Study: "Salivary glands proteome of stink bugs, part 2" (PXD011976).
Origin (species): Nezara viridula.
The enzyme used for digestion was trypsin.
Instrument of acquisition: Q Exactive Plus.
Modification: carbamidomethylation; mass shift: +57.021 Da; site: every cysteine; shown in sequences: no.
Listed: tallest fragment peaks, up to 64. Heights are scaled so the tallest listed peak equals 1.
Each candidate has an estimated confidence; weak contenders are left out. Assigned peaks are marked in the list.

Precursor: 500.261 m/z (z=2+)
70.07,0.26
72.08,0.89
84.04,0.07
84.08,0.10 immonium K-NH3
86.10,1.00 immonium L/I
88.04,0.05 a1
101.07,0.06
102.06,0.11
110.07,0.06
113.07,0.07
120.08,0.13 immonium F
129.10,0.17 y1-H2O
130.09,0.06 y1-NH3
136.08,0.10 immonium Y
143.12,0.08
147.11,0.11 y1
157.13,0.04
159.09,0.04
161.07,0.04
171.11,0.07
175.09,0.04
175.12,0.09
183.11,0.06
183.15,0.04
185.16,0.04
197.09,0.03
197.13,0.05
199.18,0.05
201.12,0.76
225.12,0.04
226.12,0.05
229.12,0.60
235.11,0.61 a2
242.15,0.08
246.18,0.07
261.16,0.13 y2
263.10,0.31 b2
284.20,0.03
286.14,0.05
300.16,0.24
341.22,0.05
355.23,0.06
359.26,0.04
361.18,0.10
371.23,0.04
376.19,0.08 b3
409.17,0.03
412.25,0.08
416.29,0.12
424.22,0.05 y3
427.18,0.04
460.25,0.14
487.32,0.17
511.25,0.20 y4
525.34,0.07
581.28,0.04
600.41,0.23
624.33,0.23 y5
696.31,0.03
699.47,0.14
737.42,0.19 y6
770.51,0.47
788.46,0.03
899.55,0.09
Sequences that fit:
* DFLLSYNK: 0.99
Modified residues: none
Formula: C47H70N10O14
Calculated mass: 998.5073 Da
Protein: Mitochondrial import inner membrane translocase subunit (NEZAVI_LOCUS370, A0A9P0E2I5)
Measured neutral mass: 998.507 Da
Probably co-isolated: VEAVIAGLVK, 2+, precursor 499.82. Ions: b2 229.12, y2 246.18, b3 300.16, y3 359.26, y4 416.29, y5 487.32, y6 600.41, y7 699.47, y8 770.51, y9 899.55